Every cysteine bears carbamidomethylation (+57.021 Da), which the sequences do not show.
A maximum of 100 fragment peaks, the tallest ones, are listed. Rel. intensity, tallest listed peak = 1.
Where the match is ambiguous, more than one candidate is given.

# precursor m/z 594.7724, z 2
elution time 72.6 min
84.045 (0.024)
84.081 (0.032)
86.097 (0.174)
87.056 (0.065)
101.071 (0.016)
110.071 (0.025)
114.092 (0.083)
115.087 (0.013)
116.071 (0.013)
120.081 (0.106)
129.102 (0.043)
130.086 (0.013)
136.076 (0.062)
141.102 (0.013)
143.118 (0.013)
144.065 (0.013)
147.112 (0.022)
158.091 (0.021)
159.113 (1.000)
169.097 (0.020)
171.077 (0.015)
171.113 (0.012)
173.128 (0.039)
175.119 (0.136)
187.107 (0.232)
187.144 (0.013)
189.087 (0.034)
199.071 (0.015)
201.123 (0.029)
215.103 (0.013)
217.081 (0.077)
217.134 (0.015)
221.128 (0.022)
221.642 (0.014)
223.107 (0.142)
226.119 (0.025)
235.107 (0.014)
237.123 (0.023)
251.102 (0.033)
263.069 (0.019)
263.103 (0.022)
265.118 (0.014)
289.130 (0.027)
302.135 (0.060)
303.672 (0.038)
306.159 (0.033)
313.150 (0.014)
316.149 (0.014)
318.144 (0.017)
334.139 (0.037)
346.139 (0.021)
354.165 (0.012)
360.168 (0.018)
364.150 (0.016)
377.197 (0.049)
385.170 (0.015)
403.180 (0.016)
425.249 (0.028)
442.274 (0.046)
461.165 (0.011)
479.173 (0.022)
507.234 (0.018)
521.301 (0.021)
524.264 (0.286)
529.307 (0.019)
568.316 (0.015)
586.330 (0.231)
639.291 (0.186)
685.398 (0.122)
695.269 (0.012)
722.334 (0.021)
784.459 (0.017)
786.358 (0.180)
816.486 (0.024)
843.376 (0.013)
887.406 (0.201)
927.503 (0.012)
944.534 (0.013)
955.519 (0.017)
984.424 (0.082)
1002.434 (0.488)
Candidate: SVDTFDFAMR
Confidence: high, 99%
Other candidates: none in contention
Theoretical neutral mass: 1187.5281 Da
Precursor error: +1.8 ppm
Backbone bonds with an ion: 8 of 9
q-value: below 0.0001
Species: Streptococcus mutans
Neutral mass: 1187.530 Da
Residues whose order the peaks leave open: S1-V2
Fragment matches: y1 at 175.12, y2 at 306.16, y3 at 377.20, y4 at 524.26, y5 at 639.29, y6 at 786.36, y7 at 887.41, y8 at 1002.43, b2 at 187.11, b3 at 302.14, b4 at 403.18, y1-NH3 at 158.09, y2-NH3 at 289.13, y3-NH3 at 360.17, y4-NH3 at 507.23, y8-H2O at 984.42, b2-H2O at 169.10, b4-H2O at 385.17, a2 at 159.11, internal-DT-CO at 189.09, internal-DT-H2O at 199.07, internal-VD at 215.10, internal-DT at 217.08, internal-FD-CO at 235.11, internal-FD at 263.10, internal-VDT at 316.15, internal-DFA at 334.14, internal-DTF-H2O at 346.14, internal-DTF at 364.15, internal-DTFD at 479.17, immonium F at 120.08

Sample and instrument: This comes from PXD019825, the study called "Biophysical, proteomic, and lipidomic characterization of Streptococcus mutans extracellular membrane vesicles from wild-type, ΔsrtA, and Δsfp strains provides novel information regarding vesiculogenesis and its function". The biological material was derived from Streptococcus mutans serotype C. Sample details: material: cytoplasmic membrane; medium: Terleckyj defined medium; genotype: wild type. Digestion of the proteins employed trypsin. Recorded on Q Exactive HF.